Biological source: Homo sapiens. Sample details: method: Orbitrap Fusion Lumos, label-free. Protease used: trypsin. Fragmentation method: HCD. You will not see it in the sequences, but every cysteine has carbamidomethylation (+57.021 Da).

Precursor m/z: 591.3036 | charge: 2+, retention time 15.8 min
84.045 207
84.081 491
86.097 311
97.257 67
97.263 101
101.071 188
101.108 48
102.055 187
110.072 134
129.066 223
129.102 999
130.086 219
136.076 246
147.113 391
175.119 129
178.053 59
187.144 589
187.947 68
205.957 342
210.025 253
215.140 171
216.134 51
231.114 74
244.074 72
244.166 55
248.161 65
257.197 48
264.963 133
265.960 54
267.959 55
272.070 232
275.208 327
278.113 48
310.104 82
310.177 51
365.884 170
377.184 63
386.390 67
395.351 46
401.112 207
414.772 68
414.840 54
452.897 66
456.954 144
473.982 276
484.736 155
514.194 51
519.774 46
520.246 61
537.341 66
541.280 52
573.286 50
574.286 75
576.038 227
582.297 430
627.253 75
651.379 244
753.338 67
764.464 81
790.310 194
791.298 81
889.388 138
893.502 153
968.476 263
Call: QCEINYVKK (0.99)
Modified residues: only the fixed ones
Precursor mass error: +1.4 ppm
Cleavages seen: 6 of 8
Source protein: Protein FRG1 (FRG1, Q14331)
Protein positions: 204-212
Protein's organism: Homo sapiens
Precursor neutral mass: 1180.593 Da
Residues whose order the peaks leave open: Q1-C2, Y6-V7
Peak annotations: 84.045 = imm E-H2O | 84.081 = imm K-NH3 | 86.097 = imm L/I | 101.071 = a1 | 101.108 = imm K | 102.055 = imm E | 129.102 = y1-H2O | 130.086 = y1-NH3 | 136.076 = imm Y | 147.113 = y1 | 257.197 = y2-H2O | 272.070 = b2-NH3 | 275.208 = y2 | 401.112 = b3-NH3 | 514.194 = b4-NH3 | 537.341 = y4 | 582.297 = precursor-H2O++ | 627.253 = b5-H2O | 651.379 = y5 | 764.464 = y6 | 790.310 = b6-H2O | 791.298 = b6-NH3 | 889.388 = b7-H2O | 893.502 = y7